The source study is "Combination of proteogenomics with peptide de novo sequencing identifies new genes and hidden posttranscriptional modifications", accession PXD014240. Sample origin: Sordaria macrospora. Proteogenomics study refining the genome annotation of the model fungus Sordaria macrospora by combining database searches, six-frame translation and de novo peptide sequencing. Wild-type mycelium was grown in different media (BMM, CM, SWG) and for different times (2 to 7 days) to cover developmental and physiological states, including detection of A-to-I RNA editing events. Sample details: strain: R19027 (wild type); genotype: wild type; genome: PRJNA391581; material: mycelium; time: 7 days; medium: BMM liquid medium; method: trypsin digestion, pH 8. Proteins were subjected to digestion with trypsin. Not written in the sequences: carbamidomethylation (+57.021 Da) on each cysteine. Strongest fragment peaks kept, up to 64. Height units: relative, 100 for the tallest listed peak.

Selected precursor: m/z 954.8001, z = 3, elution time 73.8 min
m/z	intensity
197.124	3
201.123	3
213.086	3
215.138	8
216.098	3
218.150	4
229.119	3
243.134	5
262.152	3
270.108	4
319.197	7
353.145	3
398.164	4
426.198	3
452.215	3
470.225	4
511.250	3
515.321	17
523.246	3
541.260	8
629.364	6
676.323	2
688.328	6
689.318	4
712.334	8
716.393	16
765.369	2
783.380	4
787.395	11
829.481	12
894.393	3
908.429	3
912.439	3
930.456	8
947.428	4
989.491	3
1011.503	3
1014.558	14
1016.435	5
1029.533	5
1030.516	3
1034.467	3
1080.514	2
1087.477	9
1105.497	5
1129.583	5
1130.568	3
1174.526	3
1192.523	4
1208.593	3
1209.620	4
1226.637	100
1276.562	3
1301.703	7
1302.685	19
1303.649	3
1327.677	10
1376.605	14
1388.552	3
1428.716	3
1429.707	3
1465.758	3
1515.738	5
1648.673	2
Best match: ELPN[Deamidated]GTVAFVCSASTTPDGQLSNPVTAK (confidence 50%)
Assignments:
y2-NH3+: 201.12
internal PN[Deamidated]: 213.09
a2+: 215.14
y2+: 218.15
b2+: 243.13
internal PN[Deamidated]G: 270.11
y3+: 319.20
internal PDGQ: 398.16
internal PN[Deamidated]GTV: 470.23
internal PDGQL: 511.25
y5+: 515.32
internal PN[Deamidated]GTVA: 541.26
y6+: 629.36
y7+: 716.39
b8-H2O+: 765.37
b8+: 783.38
y8+: 829.48
y18-H2O++: 908.43
b9-H2O+: 912.44
b9+: 930.46
b10-H2O+: 1011.50
y10+: 1014.56
b10+: 1029.53
y11+: 1129.58
y12-NH3+: 1209.62
y12+: 1226.64
y13+: 1327.68
y14+: 1428.72
y14+ isotope: 1429.71
y15+: 1515.74